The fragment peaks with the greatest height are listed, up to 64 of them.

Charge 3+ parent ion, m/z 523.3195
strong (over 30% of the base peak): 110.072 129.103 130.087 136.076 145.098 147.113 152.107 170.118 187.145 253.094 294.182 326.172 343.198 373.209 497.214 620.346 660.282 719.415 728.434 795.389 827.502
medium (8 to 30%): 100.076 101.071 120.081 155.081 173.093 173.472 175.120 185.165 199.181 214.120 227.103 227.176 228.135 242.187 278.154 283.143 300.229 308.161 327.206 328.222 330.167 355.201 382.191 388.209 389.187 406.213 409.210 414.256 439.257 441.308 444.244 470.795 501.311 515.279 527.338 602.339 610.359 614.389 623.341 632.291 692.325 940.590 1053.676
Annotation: 147.113 (y1 +K), 373.209 (y3 +PE), 501.311 (y4 +K), 614.389 (y5 +L), 728.434 (y6 +N), 827.502 (y7 +V), 414.256 (y7++), 940.590 (y8 +I), 470.795 (y8++), 1053.676 (y9 +L), 527.338 (y9++), 173.093 (b2 +AT), 515.279 (b4 +QK[hydroxyisobutyryl]), 129.103 (y1-H2O), 130.087 (y1-NH3), 355.201 (y3-H2O), 155.081 (b2-H2O), 283.143 (b3-H2O), 610.359 (b5-H2O), 145.098 (a2), 327.206 (internal IVN), 441.308 (internal K[hydroxyisobutyryl]LI), 444.244 (internal TQK[hydroxyisobutyryl]), 101.071 (imm(Q))
Peptide call: ATQK[hydroxyisobutyryl]LIVNLKPEK (prob. 0.90)
Modifications: hydroxyisobutyrylation on K4
Chemical formula: C71H126N18O21
Calculated monoisotopic mass: 1566.9345 Da
Backbone bonds with an ion: 9 of 12
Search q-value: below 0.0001
Source protein: Receptor-type tyrosine-protein phosphatase delta (Ptprd, Q64487)
Order not shown by the fragments: A1-T2, Q3-K4, P11-E12

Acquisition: The sample was taken from Mus musculus. Protease used: trypsin. For these measurements the instrument was Q Exactive Plus and fragmentation was done by HCD.